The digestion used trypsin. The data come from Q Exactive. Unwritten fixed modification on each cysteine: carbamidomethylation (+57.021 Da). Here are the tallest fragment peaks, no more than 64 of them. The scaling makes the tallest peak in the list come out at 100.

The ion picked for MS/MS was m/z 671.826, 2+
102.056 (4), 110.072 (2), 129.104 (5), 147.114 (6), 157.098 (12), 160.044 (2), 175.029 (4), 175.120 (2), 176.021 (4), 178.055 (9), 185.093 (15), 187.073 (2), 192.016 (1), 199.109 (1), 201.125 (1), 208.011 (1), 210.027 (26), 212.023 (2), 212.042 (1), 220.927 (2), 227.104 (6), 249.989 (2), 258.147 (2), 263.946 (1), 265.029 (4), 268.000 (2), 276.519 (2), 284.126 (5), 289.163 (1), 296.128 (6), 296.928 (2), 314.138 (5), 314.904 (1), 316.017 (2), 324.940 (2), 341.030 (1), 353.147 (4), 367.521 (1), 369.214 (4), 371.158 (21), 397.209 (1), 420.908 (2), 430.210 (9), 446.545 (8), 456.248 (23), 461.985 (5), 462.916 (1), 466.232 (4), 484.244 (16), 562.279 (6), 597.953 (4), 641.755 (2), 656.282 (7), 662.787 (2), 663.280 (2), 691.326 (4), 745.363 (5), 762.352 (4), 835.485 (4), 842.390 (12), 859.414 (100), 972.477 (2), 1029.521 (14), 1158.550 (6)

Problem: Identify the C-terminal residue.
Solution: It is asparagine (N).

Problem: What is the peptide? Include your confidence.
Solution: SPEGLPAEICRN, probability 99%

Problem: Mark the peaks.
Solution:
y7 859.414
a5 456.248
b4 371.158
b5 484.244
b2 185.093
y9 1029.521
y7-NH3 842.390
a2 157.098
y7^2+ 430.210
int. PE 227.104
b3-H2O 296.128
y4 562.279
y10 1158.550
b3 314.138
int. PEG 284.126
b4-H2O 353.147
b5-H2O 466.232
y5 691.326
imm. E 102.056
y6 762.352
int. EG 187.073
int. PE-CO 199.109
y2 289.163
int. PEGL 397.209

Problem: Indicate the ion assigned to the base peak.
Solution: The m/z 859.414 peak is y7, meaning the last 7 residues (PAEICRN), charge 1+.

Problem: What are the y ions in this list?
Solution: y2, y4, y5, y6, y7, y9 and y10.